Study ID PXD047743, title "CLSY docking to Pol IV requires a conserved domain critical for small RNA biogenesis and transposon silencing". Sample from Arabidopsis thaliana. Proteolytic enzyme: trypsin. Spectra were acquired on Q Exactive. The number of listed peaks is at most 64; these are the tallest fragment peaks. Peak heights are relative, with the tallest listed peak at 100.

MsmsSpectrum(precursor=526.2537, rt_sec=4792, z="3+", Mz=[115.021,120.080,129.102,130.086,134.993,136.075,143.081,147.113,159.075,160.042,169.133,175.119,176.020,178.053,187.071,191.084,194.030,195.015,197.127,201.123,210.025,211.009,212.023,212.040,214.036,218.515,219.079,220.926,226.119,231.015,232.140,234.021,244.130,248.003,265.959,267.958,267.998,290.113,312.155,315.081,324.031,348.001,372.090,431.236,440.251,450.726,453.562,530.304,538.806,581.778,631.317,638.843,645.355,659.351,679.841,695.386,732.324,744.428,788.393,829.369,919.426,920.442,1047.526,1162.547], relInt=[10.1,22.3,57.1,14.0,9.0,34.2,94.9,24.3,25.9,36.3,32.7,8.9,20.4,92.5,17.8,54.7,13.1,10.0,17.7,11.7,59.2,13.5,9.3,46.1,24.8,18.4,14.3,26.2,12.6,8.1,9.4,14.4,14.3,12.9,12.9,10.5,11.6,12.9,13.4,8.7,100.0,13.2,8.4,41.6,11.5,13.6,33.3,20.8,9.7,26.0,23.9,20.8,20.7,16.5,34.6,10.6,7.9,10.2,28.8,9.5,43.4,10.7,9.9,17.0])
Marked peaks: 175.119 [y1 +R]; 232.140 [y2 +G]; 431.236 [y4 +AQ]; 530.304 [y5 +V]; 659.351 [y6 +E]; 788.393 [y7 +E]; 919.426 [y8 +M]; 1047.526 [y9 +K]; 1162.547 [y10 +D]; 581.778 [y10++]; 631.317 [y11++ +V]; 679.841 [y12++ +P]; 453.562 [y12+++]; 219.079 [b2 +SM]; 191.084 [a2]; 312.155 [internal PVD]; 440.251 [internal PVDK]
Rank 1: SMPVDKMEEVAQGR (99%)
Modifications: none; Chemical formula: C64H109N19O23S2; Theoretical neutral mass: 1575.7385 Da; Precursor error: +0.5 ppm; Protein match: Serine protease SPPA, chloroplastic (SPPA, Q9C9C0); Location: 550-563; Species: Arabidopsis thaliana; Measured neutral mass: 1575.739 Da; Order not fixed by the main ion series: S1-M2, A11-Q12